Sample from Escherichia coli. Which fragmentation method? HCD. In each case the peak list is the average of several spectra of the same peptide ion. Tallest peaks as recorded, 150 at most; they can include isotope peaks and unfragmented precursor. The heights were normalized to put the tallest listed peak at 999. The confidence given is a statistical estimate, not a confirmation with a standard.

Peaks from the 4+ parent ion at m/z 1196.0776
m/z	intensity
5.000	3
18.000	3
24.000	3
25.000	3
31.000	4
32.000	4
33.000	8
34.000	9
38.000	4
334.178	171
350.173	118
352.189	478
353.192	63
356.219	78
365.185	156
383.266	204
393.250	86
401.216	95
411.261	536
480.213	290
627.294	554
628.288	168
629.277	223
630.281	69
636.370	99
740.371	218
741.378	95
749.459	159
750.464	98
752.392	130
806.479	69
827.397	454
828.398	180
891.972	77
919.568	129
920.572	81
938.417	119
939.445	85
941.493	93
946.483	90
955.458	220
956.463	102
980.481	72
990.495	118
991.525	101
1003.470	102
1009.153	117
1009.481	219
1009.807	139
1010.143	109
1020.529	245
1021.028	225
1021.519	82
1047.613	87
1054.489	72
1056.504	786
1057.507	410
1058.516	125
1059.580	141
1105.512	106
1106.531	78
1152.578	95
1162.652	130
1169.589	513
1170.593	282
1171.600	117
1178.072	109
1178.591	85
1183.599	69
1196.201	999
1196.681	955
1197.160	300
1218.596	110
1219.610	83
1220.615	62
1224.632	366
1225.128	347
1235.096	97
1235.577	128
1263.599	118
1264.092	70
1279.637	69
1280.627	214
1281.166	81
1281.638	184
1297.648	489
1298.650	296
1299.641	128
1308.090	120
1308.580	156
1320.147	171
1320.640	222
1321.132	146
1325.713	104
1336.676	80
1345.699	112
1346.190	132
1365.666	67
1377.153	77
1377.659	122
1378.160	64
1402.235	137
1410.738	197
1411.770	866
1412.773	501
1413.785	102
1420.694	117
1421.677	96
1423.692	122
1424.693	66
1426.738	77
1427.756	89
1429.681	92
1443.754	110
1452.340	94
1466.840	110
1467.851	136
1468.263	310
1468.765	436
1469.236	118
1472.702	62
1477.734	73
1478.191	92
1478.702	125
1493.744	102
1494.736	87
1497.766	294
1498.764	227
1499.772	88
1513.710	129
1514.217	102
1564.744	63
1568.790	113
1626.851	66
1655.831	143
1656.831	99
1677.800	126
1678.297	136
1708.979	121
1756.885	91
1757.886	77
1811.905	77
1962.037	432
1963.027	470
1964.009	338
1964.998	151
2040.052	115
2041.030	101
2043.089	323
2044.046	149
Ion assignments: 365.19 = y3 +MSK; 480.21 = y4 +D; 740.37 = y6 +IF; 827.40 = y7 +S; 955.46 = y8 +Q; 1056.50 = y9 +T; 1169.59 = y10 +L; 1297.65 = y11 +Q; 1410.74 = y12 +L; 1497.77 = y13 +S; 1568.79 = y14 +A; 1655.83 = y15 +S; 1756.89 = y16 +T; 411.26 = b4; 636.37 = b6 +PQ; 749.46 = b7 +L; 806.48 = b8 +G; 919.57 = b9 +L; 1047.61 = b11 +GA; 1162.65 = b12 +D; 1325.71 = b13 +Y; 1426.74 = b14 +T; 1235.10 = b23²⁺; 1263.60 = b24²⁺ +G; 1320.15 = b25²⁺ +I; 1377.15 = b26²⁺ +N; 1420.69 = b27²⁺ +S; 938.42 = y8-NH3; 1152.58 = y10-NH3; 1279.64 = y11-H2O; 1280.63 = y11-NH3; 393.25 = b4-H2O; 1677.80 = b33-NH3²⁺; 383.27 = a4; 741.38 = y6 isotope; 750.46 = b7 isotope; 828.40 = y7 isotope; 920.57 = b9 isotope; 956.46 = y8 isotope; 1057.51 = y9 isotope; 1058.52 = y9 2nd isotope; 1170.59 = y10 isotope; 1171.60 = y10 2nd isotope; 1235.58 = b23²⁺ isotope; 1264.09 = b24²⁺ isotope; 1281.64 = y11-NH3 isotope; 1298.65 = y11 isotope; 1299.64 = y11 2nd isotope; 1320.64 = b25²⁺ isotope; 1321.13 = b25²⁺ 2nd isotope; 1377.66 = b26²⁺ isotope; 1378.16 = b26²⁺ 2nd isotope; 1427.76 = b14 isotope; 1498.76 = y13 isotope; 1499.77 = y13 2nd isotope; 1656.83 = y15 isotope; 1678.30 = b33-NH3²⁺ isotope; 1757.89 = y16 isotope
Peptide: SPLLPQLGLGADYTYSN[+0.9840]GYRDAN[+0.9840]GINSNATSASLQLTQSIFDMSK 90%
Modifications: deamidation on N17 and deamidation on N23
Elemental formula: C207H322N54O74S
Calculated mass: 4780.2814 Da
Share of listed intensity explained: 41%
From protein: Outer membrane protein TolC (tolC, P02930)
Protein's organism: Escherichia coli